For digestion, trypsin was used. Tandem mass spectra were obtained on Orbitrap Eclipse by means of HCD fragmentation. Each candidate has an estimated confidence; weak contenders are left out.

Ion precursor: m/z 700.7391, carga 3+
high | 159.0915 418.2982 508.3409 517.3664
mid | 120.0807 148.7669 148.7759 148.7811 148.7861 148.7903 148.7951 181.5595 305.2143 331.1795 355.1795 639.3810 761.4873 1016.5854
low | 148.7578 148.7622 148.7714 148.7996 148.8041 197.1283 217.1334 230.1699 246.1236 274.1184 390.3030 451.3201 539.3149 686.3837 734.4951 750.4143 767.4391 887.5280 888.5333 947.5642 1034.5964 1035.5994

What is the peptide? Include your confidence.
[+304.2071]-LVPFWSWLQMGK[+304.2071]
Estimated confidence: almost certain

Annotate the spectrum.
120.08 imm. F; 159.09 imm. W; 197.13 int(VP); 246.12 int(WS-CO); 274.12 int(WS); 305.21 whole tag; 390.30 a1; 418.30 b1; 451.32 y1; 508.34 y2; 517.37 b2; 639.38 y3; 750.41 y4-NH3; 761.49 b4; 767.44 y4; 947.56 b5; 1016.59 b6-H2O; 1034.60 b6; 1035.60 b6+i